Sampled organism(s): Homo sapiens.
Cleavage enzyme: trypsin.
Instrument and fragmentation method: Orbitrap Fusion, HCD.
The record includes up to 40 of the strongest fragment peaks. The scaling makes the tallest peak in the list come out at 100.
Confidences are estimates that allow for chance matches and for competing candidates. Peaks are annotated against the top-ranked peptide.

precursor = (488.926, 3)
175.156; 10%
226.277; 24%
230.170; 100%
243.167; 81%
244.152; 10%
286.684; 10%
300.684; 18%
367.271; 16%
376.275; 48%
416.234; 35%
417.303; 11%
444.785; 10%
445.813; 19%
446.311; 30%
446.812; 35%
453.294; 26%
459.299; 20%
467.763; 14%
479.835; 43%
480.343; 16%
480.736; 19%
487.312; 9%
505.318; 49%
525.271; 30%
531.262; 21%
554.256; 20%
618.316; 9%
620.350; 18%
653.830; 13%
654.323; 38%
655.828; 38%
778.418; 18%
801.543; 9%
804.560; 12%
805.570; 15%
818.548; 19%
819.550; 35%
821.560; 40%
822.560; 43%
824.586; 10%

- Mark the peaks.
  y1 376.275
y2 505.318
y3 620.350
y5 778.418
y6(2+) 467.763
y7(2+) 525.271
b2 416.234
b3 531.262
b7(2+) 480.736
y2-18 487.312
intact tag 230.170

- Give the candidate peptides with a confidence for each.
  (+229.16)-ADDRGTDEK(+229.16) - almost certain

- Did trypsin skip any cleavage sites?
  1, located after R4.

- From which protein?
  Cyclin-T1 (CCNT1, O60563), residues 269 to 277.